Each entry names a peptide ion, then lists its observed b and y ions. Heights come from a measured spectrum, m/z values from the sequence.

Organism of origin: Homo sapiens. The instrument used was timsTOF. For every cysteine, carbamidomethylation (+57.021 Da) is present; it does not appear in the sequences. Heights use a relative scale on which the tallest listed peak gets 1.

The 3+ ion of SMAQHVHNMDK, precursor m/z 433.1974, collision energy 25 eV
540.256 <1.00> (y9^2+)
644.282 <0.87> (y5)
880.409 <0.65> (y7)
743.350 <0.47> (y6)
278.121 <0.39> (b5^2+)
262.140 <0.39> (y2)
322.645 <0.38> (y5^2+)
605.776 <0.38> (y10^2+)
440.708 <0.37> (y7^2+)
555.234 <0.36> (b5)
507.223 <0.32> (y4)
654.303 <0.32> (b6)
393.180 <0.23> (y3)

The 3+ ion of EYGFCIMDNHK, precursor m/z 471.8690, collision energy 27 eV
459.202 <1.00> (y7^2+)
644.282 <0.83> (y5)
561.247 <0.67> (y9^2+)
757.366 <0.67> (y6)
379.187 <0.45> (y6^2+)
770.318 <0.45> (b6)
398.215 <0.34> (y3)
642.779 <0.33> (y10^2+)
917.397 <0.32> (y7)
513.242 <0.30> (y4)
284.172 <0.25> (y2)
497.203 <0.23> (b4)
657.234 <0.18> (b5)
350.135 <0.17> (b3)
532.736 <0.15> (y8^2+)

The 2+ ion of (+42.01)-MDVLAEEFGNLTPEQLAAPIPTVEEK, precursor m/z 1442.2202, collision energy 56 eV
405.198 <1.00> (y3)
702.367 <0.93> (y6)
701.317 <0.84> (b6)
912.504 <0.76> (y8)
977.428 <0.43> (b8)

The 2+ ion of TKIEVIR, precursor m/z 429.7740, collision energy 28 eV
629.398 <1.00> (y5)
516.314 <0.46> (y4)
230.150 <0.22> (b2)
288.203 <0.18> (y2)
343.234 <0.08> (b3)
571.345 <0.06> (b5)
684.429 <0.06> (b6)
757.493 <0.05> (y6)

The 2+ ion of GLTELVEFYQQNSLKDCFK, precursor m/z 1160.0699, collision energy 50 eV
697.334 <1.00> (y5)
897.450 <0.66> (y7)
742.398 <0.62> (b7)
569.239 <0.54> (y4)
1011.493 <0.52> (y8)
514.287 <0.45> (b5)
1430.673 <0.41> (y11)
1267.610 <0.37> (y10)
613.356 <0.33> (b6)
1052.530 <0.29> (b9)

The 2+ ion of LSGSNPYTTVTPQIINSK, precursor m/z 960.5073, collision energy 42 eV
799.467 <1.00> (y7)
900.515 <0.84> (y8)
459.220 <0.72> (b5)
461.272 <0.53> (y4)
719.336 <0.36> (b7)
1020.500 <0.33> (b10)
1461.795 <0.27> (y13)
348.188 <0.26> (y3)
999.583 <0.24> (y9)
1100.631 <0.22> (y10)
1459.743 <0.20> (b14)
1201.679 <0.19> (y11)
921.431 <0.16> (b9)
574.356 <0.16> (y5)
234.145 <0.15> (y2)
702.414 <0.14> (y6)
820.384 <0.12> (b8)
1121.547 <0.11> (b11)
556.273 <0.10> (b6)
1572.827 <0.10> (b15)
1364.742 <0.09> (y12)
345.177 <0.08> (b4)

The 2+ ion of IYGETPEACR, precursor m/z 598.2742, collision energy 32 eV
632.282 <1.00> (y5)
919.394 <0.83> (y8)
1082.457 <0.56> (y9)
862.372 <0.48> (y7)
463.219 <0.31> (b4)
535.229 <0.25> (y4)
406.187 <0.19> (y3)
733.330 <0.18> (y6)
564.266 <0.14> (b5)

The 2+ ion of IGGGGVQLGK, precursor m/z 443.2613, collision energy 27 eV
658.388 <1.00> (y7)
285.156 <0.11> (b4)
342.177 <0.09> (b5)
739.410 <0.07> (b9)
317.218 <0.06> (y3)
544.345 <0.05> (y5)
228.134 <0.05> (b3)
601.367 <0.04> (y6)
682.388 <0.03> (b8)
569.304 <0.03> (b7)
772.431 <0.02> (y9)

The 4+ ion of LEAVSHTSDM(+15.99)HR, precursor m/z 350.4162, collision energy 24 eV
543.243 <1.00> (y9^2+)
661.272 <0.69> (y5)
459.213 <0.65> (y3)
413.239 <0.57> (b4)
450.193 <0.57> (y7^2+)
643.283 <0.44> (y11^2+)
762.320 <0.44> (y6)
899.379 <0.41> (y7)
312.178 <0.22> (y2)